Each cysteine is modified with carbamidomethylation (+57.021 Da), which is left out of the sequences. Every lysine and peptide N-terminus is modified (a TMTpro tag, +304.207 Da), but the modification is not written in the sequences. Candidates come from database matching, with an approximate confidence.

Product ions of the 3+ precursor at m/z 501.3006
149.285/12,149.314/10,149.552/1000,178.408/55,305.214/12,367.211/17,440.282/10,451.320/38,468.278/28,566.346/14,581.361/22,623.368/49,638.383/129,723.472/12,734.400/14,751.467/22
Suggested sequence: YLGIQGDK
Assignment confidence: near certain, 99%
Modifications: only the fixed ones
Elemental formula: C56[13C]14H114N12[15N]4O19
Calculated monoisotopic mass: 1500.8797 Da
Precursor error: +0.2 ppm
Share of listed intensity explained: 25%
Bonds covered: 7 of 7
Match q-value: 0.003
From protein: Thioredoxin reductase 3 (TXNRD3, Q86VQ6)
Position in protein: 311-318
Measured neutral mass: 1500.880 Da
Marked peaks:
* 305.214 = whole tag
* 367.211 = y4-H2O 2+
* 440.282 = a1
* 451.320 = y1
* 468.278 = b1
* 566.346 = y2
* 581.361 = b2
* 623.368 = y3
* 638.383 = b3
* 723.472 = a4
* 734.400 = y4-NH3
* 751.467 = b4

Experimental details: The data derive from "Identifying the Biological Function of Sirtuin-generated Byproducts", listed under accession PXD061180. The sample was sourced from Homo sapiens. Sample conditions: strain: HCT116; material: cell lysate; extract: soluble fraction after 48-58 °C heat gradient; multiplexed treatments: water control, O-acetyl-ADP-ribose, ADP-ribose, nicotinamide, NAD, AMP (1 mM each). Protein cleavage by trypsin. For these measurements the instrument was Orbitrap Fusion Lumos and fragmentation was done by HCD.